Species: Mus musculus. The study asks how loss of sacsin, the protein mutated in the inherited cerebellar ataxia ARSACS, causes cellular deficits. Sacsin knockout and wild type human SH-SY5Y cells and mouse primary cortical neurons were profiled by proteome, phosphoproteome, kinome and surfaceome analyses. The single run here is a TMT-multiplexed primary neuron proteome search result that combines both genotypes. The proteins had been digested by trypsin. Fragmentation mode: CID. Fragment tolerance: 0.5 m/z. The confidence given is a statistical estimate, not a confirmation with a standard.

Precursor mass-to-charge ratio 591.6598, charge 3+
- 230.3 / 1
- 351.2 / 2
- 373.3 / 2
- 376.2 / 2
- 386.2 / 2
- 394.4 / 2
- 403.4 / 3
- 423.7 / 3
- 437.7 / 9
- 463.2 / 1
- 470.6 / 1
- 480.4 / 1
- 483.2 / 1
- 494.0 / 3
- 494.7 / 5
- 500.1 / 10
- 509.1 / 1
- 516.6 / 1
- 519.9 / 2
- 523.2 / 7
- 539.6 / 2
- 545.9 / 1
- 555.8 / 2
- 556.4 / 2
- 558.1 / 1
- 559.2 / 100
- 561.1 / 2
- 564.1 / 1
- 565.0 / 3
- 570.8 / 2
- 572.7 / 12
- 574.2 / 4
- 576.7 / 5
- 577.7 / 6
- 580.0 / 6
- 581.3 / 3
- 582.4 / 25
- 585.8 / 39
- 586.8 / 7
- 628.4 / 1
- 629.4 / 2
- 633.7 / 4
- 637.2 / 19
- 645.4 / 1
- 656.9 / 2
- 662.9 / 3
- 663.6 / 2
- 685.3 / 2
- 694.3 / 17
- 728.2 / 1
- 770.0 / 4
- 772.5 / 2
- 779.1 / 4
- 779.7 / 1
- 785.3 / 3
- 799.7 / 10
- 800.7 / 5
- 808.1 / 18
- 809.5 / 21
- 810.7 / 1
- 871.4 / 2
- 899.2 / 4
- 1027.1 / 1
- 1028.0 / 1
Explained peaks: 559.2 a1 | 585.8 precursor-H2O+++ | 637.2 b8++ | 694.3 b9++ | 572.7 b7++ | 799.7 b11++ | 500.1 y4 | 437.7 b4++ | 494.7 b5++ | 785.3 y7
Shortlist:
1) [+229.1629]-K[+229.1629]GTENGVENPNR (prob. 99%)
PTMs: a TMT 6/10/11-plex tag on the N-terminus and a TMT 6/10/11-plex tag on K1 | Chemical formula: C68[13C]8H127N21[15N]2O25 | Mass error: -0.4 ppm | Protein match: Translocating chain-associated membrane protein 1-like 1 (Tram1l1, Q8QZR0) | Location: 340-351 | Protein's organism: Mus musculus